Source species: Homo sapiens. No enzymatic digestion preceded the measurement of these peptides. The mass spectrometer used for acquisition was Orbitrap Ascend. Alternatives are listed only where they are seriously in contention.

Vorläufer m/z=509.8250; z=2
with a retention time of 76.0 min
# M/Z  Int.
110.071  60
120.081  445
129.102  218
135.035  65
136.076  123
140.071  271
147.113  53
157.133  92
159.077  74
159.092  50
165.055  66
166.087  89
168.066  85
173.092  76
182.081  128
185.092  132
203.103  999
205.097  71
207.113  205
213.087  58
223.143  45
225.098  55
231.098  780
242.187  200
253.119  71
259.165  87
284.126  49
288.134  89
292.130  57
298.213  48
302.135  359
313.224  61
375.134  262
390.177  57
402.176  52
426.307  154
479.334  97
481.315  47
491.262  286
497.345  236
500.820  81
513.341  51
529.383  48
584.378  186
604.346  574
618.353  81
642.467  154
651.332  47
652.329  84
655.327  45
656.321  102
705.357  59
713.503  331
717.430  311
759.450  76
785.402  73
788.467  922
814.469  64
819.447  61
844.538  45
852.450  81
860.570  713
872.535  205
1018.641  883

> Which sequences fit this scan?
GTFAIRLLK (99%)

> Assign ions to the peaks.
147.113 y(1), 529.383 y(4), 642.467 y(5), 713.503 y(6), 860.570 y(7), 481.315 y(8)²⁺, 159.077 b(2), 759.450 b(7), 872.535 b(8), 129.102 y(1)-H2O, 242.187 y(2)-H2O, 313.224 y(5)-NH3²⁺, 288.134 b(3)-H2O, 844.538 a(8), 500.820 parent-H2O²⁺, 1018.641 parent, 120.081 F immonium
Probably co-isolated: TEAILKASW, 2+, precursor 509.78. Ions: 205.097 y(1), 231.098 b(2), 292.130 y(2), 302.135 b(3), 491.262 y(4), 604.346 y(5), 717.430 y(6), 788.467 y(7), 814.469 b(8)